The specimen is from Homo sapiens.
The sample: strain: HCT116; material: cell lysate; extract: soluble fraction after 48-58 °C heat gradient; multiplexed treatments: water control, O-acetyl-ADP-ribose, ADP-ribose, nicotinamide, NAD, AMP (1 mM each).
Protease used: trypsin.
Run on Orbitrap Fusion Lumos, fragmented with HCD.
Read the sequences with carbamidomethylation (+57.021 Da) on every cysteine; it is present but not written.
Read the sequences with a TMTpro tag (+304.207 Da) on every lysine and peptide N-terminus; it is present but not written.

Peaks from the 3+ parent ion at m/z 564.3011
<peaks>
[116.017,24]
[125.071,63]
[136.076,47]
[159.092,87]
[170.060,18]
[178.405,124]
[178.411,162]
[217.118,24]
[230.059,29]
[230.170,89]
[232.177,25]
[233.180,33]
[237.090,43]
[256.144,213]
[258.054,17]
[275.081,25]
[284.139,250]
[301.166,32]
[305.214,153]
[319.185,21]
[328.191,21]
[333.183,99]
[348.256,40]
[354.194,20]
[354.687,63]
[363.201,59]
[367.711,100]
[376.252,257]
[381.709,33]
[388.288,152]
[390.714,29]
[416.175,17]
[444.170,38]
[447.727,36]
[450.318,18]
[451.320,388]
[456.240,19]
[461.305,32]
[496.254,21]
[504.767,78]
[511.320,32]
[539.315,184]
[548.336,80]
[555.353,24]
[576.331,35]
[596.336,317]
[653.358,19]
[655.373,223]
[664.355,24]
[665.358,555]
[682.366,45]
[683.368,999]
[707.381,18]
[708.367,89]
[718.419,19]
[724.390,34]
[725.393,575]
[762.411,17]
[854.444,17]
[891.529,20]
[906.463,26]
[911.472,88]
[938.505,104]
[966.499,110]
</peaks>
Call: AYGSPWCNK (99%)
Mods: only the fixed ones
Formula: C64[13C]14H117N15[15N]4O20S
Error: +1.2 ppm
Organism: Homo sapiens
Measured neutral mass: 1689.881 Da
Fragment assignments:
<peaks>
[116.017,24] "?"
[125.071,63] "?"
[136.076,47] "Imm-Y"
[159.092,87] "Imm-W"
[170.060,18] "?"
[178.405,124] "?"
[178.411,162] "?"
[217.118,24] "?"
[230.059,29] "?"
[230.170,89] "?"
[232.177,25] "?"
[233.180,33] "?"
[237.090,43] "?"
[256.144,213] "internal-PW-CO"
[258.054,17] "?"
[275.081,25] "internal-CN"
[284.139,250] "internal-PW"
[301.166,32] "?"
[305.214,153] "tag ion"
[319.185,21] "?"
[328.191,21] "?"
[333.183,99] "?"
[348.256,40] "a1"
[354.194,20] "?"
[354.687,63] "y3-NH3 2+"
[363.201,59] "y3 2+"
[367.711,100] "?"
[376.252,257] "b1"
[381.709,33] "?"
[388.288,152] "?"
[390.714,29] "?"
[416.175,17] "?"
[444.170,38] "internal-PWC"
[447.727,36] "y4-NH3 2+"
[450.318,18] "?"
[451.320,388] "y1"
[456.240,19] "y4 2+"
[461.305,32] "?"
[496.254,21] "y5-NH3 2+"
[504.767,78] "y5 2+"
[511.320,32] "a2"
[539.315,184] "b2"
[548.336,80] "y2-NH3"
[555.353,24] "?"
[576.331,35] "?"
[596.336,317] "b3"
[653.358,19] "?"
[655.373,223] "a4"
[664.355,24] "?"
[665.358,555] "b4-H2O"
[682.366,45] "?"
[683.368,999] "b4"
[707.381,18] "y3-H2O"
[708.367,89] "y3-NH3"
[718.419,19] "?"
[724.390,34] "?"
[725.393,575] "y3"
[762.411,17] "b5-H2O"
[854.444,17] "?"
[891.529,20] "?"
[906.463,26] "?"
[911.472,88] "y4"
[938.505,104] "a6"
[966.499,110] "b6"
</peaks>